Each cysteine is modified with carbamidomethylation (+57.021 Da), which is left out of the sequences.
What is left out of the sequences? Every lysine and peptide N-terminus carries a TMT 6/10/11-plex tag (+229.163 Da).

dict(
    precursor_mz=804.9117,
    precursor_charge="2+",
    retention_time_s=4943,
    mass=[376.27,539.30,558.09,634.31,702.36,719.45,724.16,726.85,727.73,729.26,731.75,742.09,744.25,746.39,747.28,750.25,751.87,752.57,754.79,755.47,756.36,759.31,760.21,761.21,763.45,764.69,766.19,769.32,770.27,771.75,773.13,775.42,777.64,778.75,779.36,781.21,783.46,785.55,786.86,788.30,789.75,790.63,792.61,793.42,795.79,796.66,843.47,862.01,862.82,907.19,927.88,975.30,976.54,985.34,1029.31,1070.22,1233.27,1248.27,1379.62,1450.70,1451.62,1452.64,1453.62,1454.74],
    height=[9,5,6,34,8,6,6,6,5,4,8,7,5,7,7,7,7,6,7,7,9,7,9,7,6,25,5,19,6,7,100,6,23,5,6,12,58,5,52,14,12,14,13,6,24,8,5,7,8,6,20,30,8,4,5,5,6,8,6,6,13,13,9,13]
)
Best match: MGTDICYYK - high
Monoisotopic mass: 1607.8093 Da
Intensity explained: 17%
Species: Homo sapiens
Measured neutral mass: 1607.809 Da
Labelled peaks: y1 = 376.27; y2 = 539.30; b4 = 634.31; y3 = 702.36; b5-18 = 729.26; b5 = 747.28; precursor-18^2 = 795.79; b6 = 907.19; y5 = 975.30; b7 = 1070.22; b8 = 1233.27

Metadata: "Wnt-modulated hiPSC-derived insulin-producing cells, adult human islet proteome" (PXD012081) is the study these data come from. Species sampled: Homo sapiens. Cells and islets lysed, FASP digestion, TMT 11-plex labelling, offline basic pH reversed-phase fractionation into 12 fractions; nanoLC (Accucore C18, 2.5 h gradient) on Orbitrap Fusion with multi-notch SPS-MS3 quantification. Experimental condition: run type: fraction series; material: hiPSC-derived pancreatic endocrine cells and adult pancreatic islets (mixed in TMT pool); extract: basic pH reversed-phase peptide fraction. Proteins were proteolysed with trypsin. Measured on Orbitrap Fusion (CID). Fragment m/z values are accurate only to about 0.5.